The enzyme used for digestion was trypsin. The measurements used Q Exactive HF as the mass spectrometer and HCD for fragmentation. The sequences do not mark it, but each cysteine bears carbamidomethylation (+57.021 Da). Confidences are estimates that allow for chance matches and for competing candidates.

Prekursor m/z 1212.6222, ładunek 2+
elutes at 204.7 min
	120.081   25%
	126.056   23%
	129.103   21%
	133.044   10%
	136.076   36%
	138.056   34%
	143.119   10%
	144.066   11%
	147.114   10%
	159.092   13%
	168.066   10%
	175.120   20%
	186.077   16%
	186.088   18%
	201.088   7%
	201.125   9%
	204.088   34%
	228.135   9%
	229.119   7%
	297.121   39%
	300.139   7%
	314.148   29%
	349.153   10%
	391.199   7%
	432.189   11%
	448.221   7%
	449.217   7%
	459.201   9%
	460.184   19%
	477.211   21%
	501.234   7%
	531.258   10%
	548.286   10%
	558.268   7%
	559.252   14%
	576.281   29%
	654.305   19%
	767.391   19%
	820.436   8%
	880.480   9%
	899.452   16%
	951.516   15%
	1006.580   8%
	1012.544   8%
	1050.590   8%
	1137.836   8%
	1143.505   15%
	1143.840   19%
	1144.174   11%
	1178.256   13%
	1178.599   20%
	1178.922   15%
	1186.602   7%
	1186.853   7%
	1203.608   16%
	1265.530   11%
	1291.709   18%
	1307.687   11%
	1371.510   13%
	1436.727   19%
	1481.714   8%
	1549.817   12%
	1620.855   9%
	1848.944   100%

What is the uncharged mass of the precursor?
Multiplying (m/z − 1.00728) by 2 gives a neutral mass of 2423.230 Da.

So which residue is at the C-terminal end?
Arginine (R)

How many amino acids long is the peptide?
The peptide is 21 residues long.

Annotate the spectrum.
175.120  y1
654.305  y5
767.391  y6
880.480  y7
951.516  y8
1050.590  y9
1307.687  y11
1436.727  y12
1549.817  y13
1620.855  y14
1848.944  y16
186.088  b2
314.148  b3
477.211  b4
576.281  b5
297.121  b3-NH3
459.201  b4-H2O
460.184  b4-NH3
558.268  b5-H2O
559.252  b5-NH3
449.217  a4
548.286  a5
1203.608  precursor-H2O^2
228.135  internal-QV
300.139  internal-PMA
349.153  internal-GQY
391.199  internal-QYV
448.221  internal-GQYV
133.044  immonium C(cam)
136.076  immonium Y

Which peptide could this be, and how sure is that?
1) QGQYVPMAIEEQVAIIYCGVR - confident

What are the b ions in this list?
b2, b3, b4 and b5.

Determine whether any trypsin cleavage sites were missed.
Zero missed sites.

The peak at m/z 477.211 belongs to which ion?
mz=477.211; ion=b4; description=the first 4 residues (QGQY), charge 1+